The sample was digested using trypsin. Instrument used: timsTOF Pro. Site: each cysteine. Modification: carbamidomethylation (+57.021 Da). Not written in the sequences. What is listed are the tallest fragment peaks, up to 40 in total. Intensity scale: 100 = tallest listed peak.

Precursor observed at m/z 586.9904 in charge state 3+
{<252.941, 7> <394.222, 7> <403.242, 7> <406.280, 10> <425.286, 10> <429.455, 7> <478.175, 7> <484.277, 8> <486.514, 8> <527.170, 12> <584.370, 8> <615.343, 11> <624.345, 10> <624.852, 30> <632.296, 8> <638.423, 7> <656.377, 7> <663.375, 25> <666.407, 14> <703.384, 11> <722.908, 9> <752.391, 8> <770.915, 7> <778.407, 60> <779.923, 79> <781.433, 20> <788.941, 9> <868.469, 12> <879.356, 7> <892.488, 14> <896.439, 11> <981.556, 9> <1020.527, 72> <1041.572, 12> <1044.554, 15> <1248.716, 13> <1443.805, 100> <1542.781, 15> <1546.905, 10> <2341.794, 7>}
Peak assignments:
1443.81	y13
779.92	y14++
1020.53	y9
778.41	y7
663.38	y6
868.47	b8
615.34	y11-H2O++
624.35	y11++
981.56	b9
770.92	y14-H2O++
What it could be:
  SLDPVKVEIDFINAAK	0.90
Elemental formula: C80H131N19O25
Precursor mass error: -4.0 ppm
Share of listed intensity explained: 55%
Backbone bonds with an ion: 7 of 15
Neutral mass: 1757.949 Da
Residues the ladder does not order: S1-L2, P4-V5, K6-V7, F11-K16